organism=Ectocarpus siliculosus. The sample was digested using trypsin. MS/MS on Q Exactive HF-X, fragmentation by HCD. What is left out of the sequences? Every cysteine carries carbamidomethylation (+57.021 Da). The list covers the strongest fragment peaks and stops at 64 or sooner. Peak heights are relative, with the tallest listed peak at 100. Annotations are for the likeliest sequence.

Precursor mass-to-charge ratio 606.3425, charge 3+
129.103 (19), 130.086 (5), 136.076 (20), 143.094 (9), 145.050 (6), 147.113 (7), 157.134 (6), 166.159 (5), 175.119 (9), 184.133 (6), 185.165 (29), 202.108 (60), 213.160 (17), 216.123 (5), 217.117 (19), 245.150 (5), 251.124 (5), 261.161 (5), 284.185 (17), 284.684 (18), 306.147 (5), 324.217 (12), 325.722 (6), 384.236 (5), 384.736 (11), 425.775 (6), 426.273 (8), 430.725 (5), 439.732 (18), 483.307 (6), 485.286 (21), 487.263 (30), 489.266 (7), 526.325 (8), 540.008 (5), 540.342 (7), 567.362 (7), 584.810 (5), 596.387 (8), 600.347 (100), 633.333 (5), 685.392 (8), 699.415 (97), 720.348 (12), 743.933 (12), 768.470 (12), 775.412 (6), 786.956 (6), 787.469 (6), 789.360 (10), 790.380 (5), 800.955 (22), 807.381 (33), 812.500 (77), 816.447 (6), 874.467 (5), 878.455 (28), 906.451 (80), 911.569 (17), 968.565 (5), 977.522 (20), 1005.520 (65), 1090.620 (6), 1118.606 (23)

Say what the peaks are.
int VL-CO 185.17, int VL 213.16, y2 217.12, a2 251.12, int FL 261.16, int LRN 384.24, int VLRN 483.31, y4 487.26, y5 600.35, y6 699.42, b6 720.35, b13++ 743.93, b14++ 800.96, b7 807.38, y7 812.50, a8 878.46, b8 906.45, y8 911.57, a9 977.52, b9 1005.52, b10 1118.61

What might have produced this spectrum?
  MFLRGDSVVLVLRNPT (prob. 99%)